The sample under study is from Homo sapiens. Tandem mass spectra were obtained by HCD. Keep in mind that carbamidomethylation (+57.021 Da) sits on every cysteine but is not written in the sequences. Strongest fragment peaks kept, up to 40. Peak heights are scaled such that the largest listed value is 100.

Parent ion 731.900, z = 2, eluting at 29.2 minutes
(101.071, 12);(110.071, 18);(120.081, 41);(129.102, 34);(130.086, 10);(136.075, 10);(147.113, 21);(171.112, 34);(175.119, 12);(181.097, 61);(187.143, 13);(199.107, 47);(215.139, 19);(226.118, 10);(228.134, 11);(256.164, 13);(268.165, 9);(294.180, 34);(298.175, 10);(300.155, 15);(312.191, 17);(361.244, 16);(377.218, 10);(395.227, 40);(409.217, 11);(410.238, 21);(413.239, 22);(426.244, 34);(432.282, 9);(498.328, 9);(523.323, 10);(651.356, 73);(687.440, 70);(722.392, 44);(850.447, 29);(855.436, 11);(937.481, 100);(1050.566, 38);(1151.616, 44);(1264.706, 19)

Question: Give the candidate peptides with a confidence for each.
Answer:
#1 PTLTLSQAPQPGPR | almost certain, 99%

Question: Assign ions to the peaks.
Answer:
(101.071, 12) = imm Q;(110.071, 18) = none;(120.081, 41) = none;(129.102, 34) = none;(130.086, 10) = none;(136.075, 10) = none;(147.113, 21) = none;(171.112, 34) = a2;(175.119, 12) = y1;(181.097, 61) = b2-H2O;(187.143, 13) = internal-TL-CO;(199.107, 47) = b2;(215.139, 19) = internal-TL;(226.118, 10) = internal-PQ;(228.134, 11) = none;(256.164, 13) = none;(268.165, 9) = none;(294.180, 34) = b3-H2O;(298.175, 10) = none;(300.155, 15) = none;(312.191, 17) = b3;(361.244, 16) = none;(377.218, 10) = none;(395.227, 40) = b4-H2O;(409.217, 11) = y4-NH3;(410.238, 21) = none;(413.239, 22) = b4;(426.244, 34) = y4;(432.282, 9) = none;(498.328, 9) = none;(523.323, 10) = none;(651.356, 73) = y6;(687.440, 70) = none;(722.392, 44) = y7;(850.447, 29) = y8;(855.436, 11) = none;(937.481, 100) = y9;(1050.566, 38) = y10;(1151.616, 44) = y11;(1264.706, 19) = y12

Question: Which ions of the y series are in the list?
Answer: y1, y4, y6, y7, y8, y9, y10, y11 and y12.

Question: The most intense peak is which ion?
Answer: m/z 937.481, ion y9, the last 9 residues (SQAPQPGPR), charge 1+.

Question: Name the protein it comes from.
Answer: Transcription initiation factor TFIID subunit 6 (TAF6, P49848), residues 489 to 502.

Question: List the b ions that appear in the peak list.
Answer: b2, b3 and b4.